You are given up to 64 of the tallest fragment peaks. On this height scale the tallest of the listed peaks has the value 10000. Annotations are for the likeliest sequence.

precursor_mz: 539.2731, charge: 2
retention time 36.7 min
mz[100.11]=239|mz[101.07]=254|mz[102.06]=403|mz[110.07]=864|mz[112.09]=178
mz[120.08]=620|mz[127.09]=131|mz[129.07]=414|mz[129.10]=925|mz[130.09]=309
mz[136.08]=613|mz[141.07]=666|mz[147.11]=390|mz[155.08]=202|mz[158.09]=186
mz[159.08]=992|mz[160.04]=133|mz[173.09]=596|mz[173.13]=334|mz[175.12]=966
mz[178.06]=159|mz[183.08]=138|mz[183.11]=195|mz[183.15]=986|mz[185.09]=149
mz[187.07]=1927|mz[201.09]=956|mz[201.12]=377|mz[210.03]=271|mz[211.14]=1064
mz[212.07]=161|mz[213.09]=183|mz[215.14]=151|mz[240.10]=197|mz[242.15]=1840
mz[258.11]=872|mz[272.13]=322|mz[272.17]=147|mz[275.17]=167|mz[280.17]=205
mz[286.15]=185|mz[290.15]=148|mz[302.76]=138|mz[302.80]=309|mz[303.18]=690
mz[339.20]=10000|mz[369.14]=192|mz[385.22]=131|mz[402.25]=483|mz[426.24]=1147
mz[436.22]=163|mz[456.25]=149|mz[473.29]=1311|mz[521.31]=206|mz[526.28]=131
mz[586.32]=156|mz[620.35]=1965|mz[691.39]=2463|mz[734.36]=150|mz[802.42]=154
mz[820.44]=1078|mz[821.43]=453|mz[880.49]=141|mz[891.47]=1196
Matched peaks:
175.12 y1
303.18 y3
402.25 y4
473.29 y5
620.35 y6
691.39 y7
820.44 y8
891.47 y9
187.07 b2
258.11 b3
158.09 y1-NH3
286.15 y3-NH3
385.22 y4-NH3
456.25 y5-NH3
802.42 y8-H2O
240.10 b3-H2O
369.14 b4-H2O
159.08 a2
272.13 int. AEA
290.15 int. AFA
102.06 imm(E)
112.09 imm(R-NH3)
120.08 imm(F)
Top candidate: GEAEAFAVGAR - high, 99%
Modified residues: none | Elemental formula: C46H72N14O16 | Monoisotopic mass: 1076.5251 Da | Mass error: +6.1 ppm | Matched intensity: 39% | Protein: Flotillin-1 (Flot1, Q9Z1E1) | Protein's organism: Rattus norvegicus | Neutral mass: 1076.532 Da | Residues the ladder does not order: G1-E2, G9-A10

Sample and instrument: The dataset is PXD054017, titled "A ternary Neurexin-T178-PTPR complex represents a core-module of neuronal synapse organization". The study covers Mus musculus and Rattus norvegicus. Protease used: trypsin. Tandem mass spectra were obtained by HCD.